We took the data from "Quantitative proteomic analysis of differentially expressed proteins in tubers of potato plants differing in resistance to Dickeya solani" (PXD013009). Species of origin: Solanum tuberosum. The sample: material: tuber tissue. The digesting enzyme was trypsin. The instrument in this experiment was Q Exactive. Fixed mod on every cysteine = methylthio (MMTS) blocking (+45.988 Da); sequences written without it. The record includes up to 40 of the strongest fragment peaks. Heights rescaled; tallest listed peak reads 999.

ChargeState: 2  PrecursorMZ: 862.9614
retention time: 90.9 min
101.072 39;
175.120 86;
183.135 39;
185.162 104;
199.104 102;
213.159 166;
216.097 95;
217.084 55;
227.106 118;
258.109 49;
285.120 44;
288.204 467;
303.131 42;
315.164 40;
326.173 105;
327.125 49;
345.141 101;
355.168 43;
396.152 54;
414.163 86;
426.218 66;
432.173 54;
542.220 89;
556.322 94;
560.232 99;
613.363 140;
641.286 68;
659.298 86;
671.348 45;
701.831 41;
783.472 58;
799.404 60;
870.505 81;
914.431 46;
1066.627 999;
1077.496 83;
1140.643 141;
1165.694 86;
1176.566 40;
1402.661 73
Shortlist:
#1 SGASEQVPVSGLPIDLR | confident
Mods: none
Precursor mass error: -1.3 ppm
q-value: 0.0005
Residues the ladder does not order: S1-A3, P8-V9, G11-L12, P13-D15
Fragment matches: 175.12 y1 +R | 288.20 y2 +L | 613.36 y5 +PID | 783.47 y7 +GL | 870.51 y8 +S | 1066.63 y10 +PV | 1165.69 y11 +V | 216.10 b3 +SGA | 303.13 b4 +S | 432.17 b5 +E | 560.23 b6 +Q | 659.30 b7 +V | 285.12 b4-H2O | 414.16 b5-H2O | 542.22 b6-H2O | 641.29 b7-H2O | 217.08 int(SE) | 258.11 int(EQ) | 326.17 int(PID) | 345.14 int(SEQ) | 101.07 imm. Q